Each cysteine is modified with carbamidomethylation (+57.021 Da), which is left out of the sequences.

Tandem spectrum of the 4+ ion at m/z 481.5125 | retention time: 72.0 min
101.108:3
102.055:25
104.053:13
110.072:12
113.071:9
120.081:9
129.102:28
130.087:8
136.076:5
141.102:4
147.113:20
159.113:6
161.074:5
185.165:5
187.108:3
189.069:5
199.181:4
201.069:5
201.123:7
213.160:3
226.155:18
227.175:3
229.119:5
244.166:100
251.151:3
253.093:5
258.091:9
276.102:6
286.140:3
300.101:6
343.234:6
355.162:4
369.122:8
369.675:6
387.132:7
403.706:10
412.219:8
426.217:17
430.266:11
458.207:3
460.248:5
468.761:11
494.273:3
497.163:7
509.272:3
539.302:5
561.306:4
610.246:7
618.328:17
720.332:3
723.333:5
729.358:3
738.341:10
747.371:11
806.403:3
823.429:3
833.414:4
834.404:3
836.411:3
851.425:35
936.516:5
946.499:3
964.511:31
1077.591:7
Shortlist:
1. KLHDEDLLLVEGMSVPK	99%
Molecular formula: C85H143N21O27S
Theoretical neutral mass: 1922.0183 Da
Mass error: +1.3 ppm
Intensity explained: 81%
Cleavages seen: 12 of 16
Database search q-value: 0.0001
Taxon: Mus musculus
Order not shown by the fragments: K1-D4, E5-D6
Assigned peaks:
101.108 a1
102.055 imm(E)
104.053 imm(M)
110.072 imm(H)
129.102 y1-H2O
130.087 y1-NH3
147.113 y1
159.113 internal-SV-CO
161.074 internal-GM-CO
185.165 internal-LV-CO
187.108 internal-SV
189.069 internal-GM
199.181 internal-LL-CO
201.123 internal-DL-CO
213.160 internal-LV
226.155 y2-H2O
227.175 internal-LL
229.119 internal-DL
244.166 y2
251.151 internal-LH
253.093 internal-HD
258.091 internal-GMS-H2O
276.102 internal-GMS
286.140 internal-VEG
343.234 y3
369.675 b6(2+)
426.217 b7(2+)
430.266 y4
494.273 b4
497.163 internal-HDED
539.302 b9(2+)
561.306 y5
618.328 y6
720.332 b6-H2O
729.358 y7-H2O
738.341 b6
747.371 y7
823.429 a7
833.414 b7-H2O
834.404 b7-NH3
851.425 b7
936.516 a8
946.499 b8-H2O
964.511 b8
1077.591 b9

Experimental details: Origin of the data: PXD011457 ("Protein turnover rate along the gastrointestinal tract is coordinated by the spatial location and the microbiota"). Derived from Mus musculus. The sample: fraction: SAX fraction pH 3. Digestion enzyme: trypsin. Frag. method: HCD.